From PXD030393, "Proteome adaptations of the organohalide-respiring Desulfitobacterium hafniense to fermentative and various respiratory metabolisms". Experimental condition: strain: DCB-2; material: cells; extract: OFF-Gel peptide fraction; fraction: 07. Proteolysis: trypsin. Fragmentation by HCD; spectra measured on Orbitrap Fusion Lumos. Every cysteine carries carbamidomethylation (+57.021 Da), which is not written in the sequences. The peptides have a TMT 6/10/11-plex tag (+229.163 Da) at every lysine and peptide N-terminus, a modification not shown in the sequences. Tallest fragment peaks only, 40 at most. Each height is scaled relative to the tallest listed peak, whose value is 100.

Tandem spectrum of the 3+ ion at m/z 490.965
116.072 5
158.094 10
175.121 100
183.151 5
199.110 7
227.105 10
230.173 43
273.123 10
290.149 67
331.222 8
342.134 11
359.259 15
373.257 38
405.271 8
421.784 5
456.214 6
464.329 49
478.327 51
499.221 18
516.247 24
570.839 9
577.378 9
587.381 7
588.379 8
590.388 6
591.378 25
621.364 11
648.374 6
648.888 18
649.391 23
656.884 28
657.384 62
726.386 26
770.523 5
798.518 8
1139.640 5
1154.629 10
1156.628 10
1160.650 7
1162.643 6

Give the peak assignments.
ion	m/z
y1 +R	175.121
y2 +D	290.149
y4 +PE	516.247
y6 +PI	726.386
y8^2+ +GK	570.839
b1 +T	331.222
b3^2+ +GK	373.257
b4^2+ +P	421.784
b5^2+ +I	478.327
b7^2+ +PE	591.378
b8^2+ +D	648.888
y1-17	158.094
y2-17	273.123
y4-17	499.221
internal PE-28	199.110
internal PE	227.105
internal PED	342.134
tag ion	230.173
b8^2+ M+1	649.391

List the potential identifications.
TGKPIPEDR - 99%